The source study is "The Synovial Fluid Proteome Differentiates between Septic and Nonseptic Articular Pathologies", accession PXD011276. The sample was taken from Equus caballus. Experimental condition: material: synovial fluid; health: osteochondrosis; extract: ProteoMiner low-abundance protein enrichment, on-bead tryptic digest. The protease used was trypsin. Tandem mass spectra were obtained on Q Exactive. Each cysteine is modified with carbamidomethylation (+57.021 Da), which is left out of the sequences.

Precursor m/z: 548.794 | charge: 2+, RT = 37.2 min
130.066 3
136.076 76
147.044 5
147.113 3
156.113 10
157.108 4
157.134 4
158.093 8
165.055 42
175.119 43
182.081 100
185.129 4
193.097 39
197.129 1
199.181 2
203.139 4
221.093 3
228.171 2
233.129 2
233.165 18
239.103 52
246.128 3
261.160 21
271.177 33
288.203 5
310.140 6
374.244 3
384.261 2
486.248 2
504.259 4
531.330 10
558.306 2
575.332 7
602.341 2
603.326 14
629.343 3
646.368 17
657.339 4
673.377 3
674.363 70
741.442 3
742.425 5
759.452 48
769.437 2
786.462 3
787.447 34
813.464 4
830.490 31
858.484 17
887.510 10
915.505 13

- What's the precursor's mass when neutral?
  M = (m/z − 1.00728) × 2 = 1095.573 Da.

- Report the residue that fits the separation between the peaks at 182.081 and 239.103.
  The gap amounts to 57.022; the matching residue is glycine (G) at residue mass 57.021.

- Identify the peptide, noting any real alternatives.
  - RPYSVAIAGY (99%)

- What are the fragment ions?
  - 182.081: y1
- 136.076: imm. Y
- 674.363: b6
- 239.103: y2
- 759.452: a7
- 787.447: b7
- 830.490: a8
- 646.368: a6
- 858.484: b8
- 603.326: b5
- 915.505: b9
- 887.510: a9
- 575.332: a5
- 310.140: y3
- 657.339: b6-NH3
- 157.134: int AI-CO
- 185.129: int AI
- 504.259: b4
- 221.093: y2-H2O
- 486.248: b4-H2O
- 769.437: b7-H2O

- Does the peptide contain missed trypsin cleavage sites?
  No site was missed.

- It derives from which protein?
  Complement C3 (C3, A0A9L0RG95), residues 1258 to 1267.

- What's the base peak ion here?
  m/z 182.081 is due to y1, that is, the last residue (Y), charge 1+.

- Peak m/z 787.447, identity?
  m/z 787.447 is due to b7, that is, the first 7 residues (RPYSVAI), charge 1+.